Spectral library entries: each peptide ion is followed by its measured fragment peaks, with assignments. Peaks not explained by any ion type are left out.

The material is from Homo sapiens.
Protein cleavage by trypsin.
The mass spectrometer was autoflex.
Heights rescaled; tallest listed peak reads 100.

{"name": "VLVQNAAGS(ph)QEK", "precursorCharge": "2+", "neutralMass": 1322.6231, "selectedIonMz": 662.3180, "x": [213.16,228.13,312.23,341.21,440.28,473.24,507.25,530.26,554.33,556.24,601.29,608.34,612.79,613.33,625.36,628.23,653.80,672.33,699.27,770.31,786.37,884.35,914.42,995.38,1012.41,1013.50,1111.47], "height": [20,13,13,14,18,20,33,44,17,60,68,9,14,22,16,31,24,64,57,75,100,100,90,84,27,56,36], "ion": ["b2","int(VQ)","b3","int(LVQ)","b4","y4-H3PO4","y10-H3PO4 2+","y5-H3PO4","b5","y10 2+","y6-H3PO4","b6-NH3","y11 2+","prec-H3PO4 2+","b6","y5","prec-NH3 2+","y7-H3PO4","y6","y7","y8-H3PO4","y8","y9-H3PO4","y9-NH3","y9","y10-H3PO4","y10"]}
Conf.: 99%

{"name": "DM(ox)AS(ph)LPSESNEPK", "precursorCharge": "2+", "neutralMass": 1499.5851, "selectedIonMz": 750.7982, "x": [244.16,263.07,355.19,403.12,500.75,501.10,515.21,516.21,570.78,574.28,701.81,790.36,869.40,887.40,1000.49,1140.55,1141.55,1159.45,1167.50,1238.53], "height": [5,15,5,27,4,14,6,33,7,12,41,10,5,100,6,9,10,5,13,7], "ion": ["y2","b2","y3-H2O","b4-H3PO4","y9 2+","b4","int(PSESN)","b5-H3PO4","y11-H3PO4 2+","y5","prec-H3PO4 2+","y7","y8-H2O","y8","y9","y11-H3PO4","y11-H3PO4 13C","b11-H3PO4","y10","y11"]}
Conf.: 99%

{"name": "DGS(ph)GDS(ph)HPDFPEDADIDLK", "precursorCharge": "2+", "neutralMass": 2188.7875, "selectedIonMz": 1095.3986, "x": [260.19,375.23,488.30,528.19,581.12,603.33,674.36,718.17,789.39,815.25,816.15,848.38,848.88,888.35,960.39,1015.48,1037.91,1046.41,1162.55], "height": [18,7,16,10,7,10,19,13,13,8,14,7,8,7,7,12,37,100,9], "ion": ["y2","y3","y4","int(PEDAD)","b6-H3PO4","y5","y6","b7-H3PO4","y7","b8-H3PO4","b7","y15-H3PO4 2+","y15-H3PO4 2+ 13C","y15-H2O 2+","y17-H3PO4 2+","y9","y18 2+","prec-H3PO4 2+","y10"]}
Conf.: 99%

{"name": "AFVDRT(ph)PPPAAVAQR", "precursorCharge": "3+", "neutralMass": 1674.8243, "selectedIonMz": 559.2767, "x": [191.11,374.21,473.29,538.29,544.32,566.76,589.31,602.29,615.36,630.84,672.35,679.83,680.37,712.40,729.37,769.40,802.90,809.45,989.56,1087.52], "height": [24,15,31,10,41,20,8,18,9,44,22,30,76,100,38,70,50,29,12,9], "ion": ["a2","y3","y4","int(PAAVAQ)","y5","b10 2+","b5","b11 2+","y6","y12-H3PO4 2+","b6-H3PO4","y12 2+","y13-H3PO4 2+","y7","y13 2+","b7-H3PO4","y14 2+","y8","y10-H3PO4","y10"]}
Conf.: 99%

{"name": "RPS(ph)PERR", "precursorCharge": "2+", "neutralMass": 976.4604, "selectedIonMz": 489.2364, "x": [236.15,323.18,331.23,353.19,362.20,411.19,440.25,480.23,480.72,549.28,557.31,626.34,647.26,705.37,707.29,723.39,724.30,803.36,821.35], "height": [2,4,2,2,3,2,100,4,2,2,13,2,3,2,2,3,1,2,2], "ion": ["b2-H2O","b3-H3PO4","y2","b6-H3PO4 2+","y6-H3PO4 2+","y6 2+","prec-H3PO4 2+","prec-H2O 2+","prec-NH3 2+","b5-H3PO4","y4","y5-H3PO4","b5","b6-H3PO4","y5-NH3","y6-H3PO4","y5","b6","y6"]}
Conf.: 95%